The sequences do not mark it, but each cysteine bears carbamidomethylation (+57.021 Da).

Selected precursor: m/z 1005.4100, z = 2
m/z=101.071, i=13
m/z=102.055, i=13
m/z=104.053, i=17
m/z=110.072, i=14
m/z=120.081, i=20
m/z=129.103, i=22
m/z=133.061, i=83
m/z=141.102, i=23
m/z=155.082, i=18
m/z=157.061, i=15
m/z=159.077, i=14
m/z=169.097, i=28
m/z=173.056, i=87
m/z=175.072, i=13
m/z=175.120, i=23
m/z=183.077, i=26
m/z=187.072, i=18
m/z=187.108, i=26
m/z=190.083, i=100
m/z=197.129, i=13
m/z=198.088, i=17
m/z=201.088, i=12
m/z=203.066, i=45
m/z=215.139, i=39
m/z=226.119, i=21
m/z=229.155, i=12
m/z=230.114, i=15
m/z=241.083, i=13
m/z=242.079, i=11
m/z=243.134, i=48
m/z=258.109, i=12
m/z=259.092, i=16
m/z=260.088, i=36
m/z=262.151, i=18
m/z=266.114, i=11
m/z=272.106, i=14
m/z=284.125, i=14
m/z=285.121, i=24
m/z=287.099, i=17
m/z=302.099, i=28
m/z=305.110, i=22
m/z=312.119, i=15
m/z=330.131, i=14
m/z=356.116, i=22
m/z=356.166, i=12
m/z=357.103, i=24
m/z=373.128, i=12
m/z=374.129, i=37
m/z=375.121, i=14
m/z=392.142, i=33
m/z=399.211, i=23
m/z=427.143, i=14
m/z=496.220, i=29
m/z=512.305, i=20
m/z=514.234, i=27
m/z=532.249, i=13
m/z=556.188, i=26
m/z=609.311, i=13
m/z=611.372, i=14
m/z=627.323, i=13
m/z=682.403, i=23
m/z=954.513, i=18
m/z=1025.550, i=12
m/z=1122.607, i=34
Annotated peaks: 102.055 a1; 104.053 imm. M; 133.061 y1; 173.056 y2-NH3; 190.083 y2; 215.139 a2; 242.079 int(SDG-H2O); 243.134 b2; 258.109 int(DAA); 260.088 int(SDG); 287.099 y3-H2O; 302.099 int(ADD); 305.110 y3; 330.131 int(DDV); 356.166 b3-H2O; 374.129 y4-H2O; 392.142 y4; 514.234 b5-H2O; 532.249 b5; 627.323 b6-H2O
Likeliest peptide: ELMGTLEEEDAADDVSDGN (good, 90%)
Calculated monoisotopic mass: 2008.8055 Da; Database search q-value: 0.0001; From protein: Pseudouridine synthase TruD/Pus7 (NCU06428, Q7RYY7); Protein positions: 873-891; Species: Neurospora crassa; Measured neutral mass: 2008.805 Da; Order taken from the database: E1-L2, M3-T5, L6-V15

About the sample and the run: The sample originates from Neurospora crassa. The protein sample was treated with trypsin for digestion. Instrument for these spectra: Q Exactive.